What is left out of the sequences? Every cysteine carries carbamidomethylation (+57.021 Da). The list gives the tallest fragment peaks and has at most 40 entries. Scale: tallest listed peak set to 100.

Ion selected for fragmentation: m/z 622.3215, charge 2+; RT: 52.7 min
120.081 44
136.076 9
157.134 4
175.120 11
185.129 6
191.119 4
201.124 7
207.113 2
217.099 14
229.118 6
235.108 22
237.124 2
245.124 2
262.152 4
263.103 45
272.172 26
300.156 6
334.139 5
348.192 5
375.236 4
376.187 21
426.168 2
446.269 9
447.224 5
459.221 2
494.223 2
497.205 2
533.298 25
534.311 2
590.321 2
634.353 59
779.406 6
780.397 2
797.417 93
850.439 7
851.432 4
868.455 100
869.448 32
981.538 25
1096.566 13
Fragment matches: 868.455 y(8)+, 797.417 y(7)+, 634.353 y(6)+, 263.103 b(2)+, 120.081 imm. F, 981.538 y(9)+, 235.108 a(2)+, 376.187 b(3)+, 1096.566 y(10)+, 175.120 y(1)+, 446.269 y(4)+, 136.076 imm. Y, 850.439 y(8)-H2O+, 201.124 int LS, 185.129 int IA, 229.118 int DI, 300.156 int DIA, 779.406 y(7)-H2O+, 348.192 a(3)+, 447.224 b(4)+, 262.152 y(2)+, 851.432 y(8)-NH3+, 157.134 int IA-CO, 375.236 y(3)+, 780.397 y(7)-NH3+, 245.124 y(2)-NH3+
Top hit: FDIAYTSALSR (confidence 0.99)
Mods: none; Molecular formula: C56H86N14O18; Calculated monoisotopic mass: 1242.6245 Da; Backbone bonds with an ion: 9 of 10; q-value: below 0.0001; Source protein: 2,3-bisphosphoglycerate-dependent phosphoglycerate mutase (gpmA, Q576R3); Position in protein: 51-61; Protein's organism: Brucella abortus; Stretches of unproven order: T6-S7

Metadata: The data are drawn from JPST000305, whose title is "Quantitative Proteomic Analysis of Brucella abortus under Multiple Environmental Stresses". This one is from Brucella abortus. Sample details: strain: 104-M; material: cells. The protease here was trypsin. The instrument used was Q Exactive.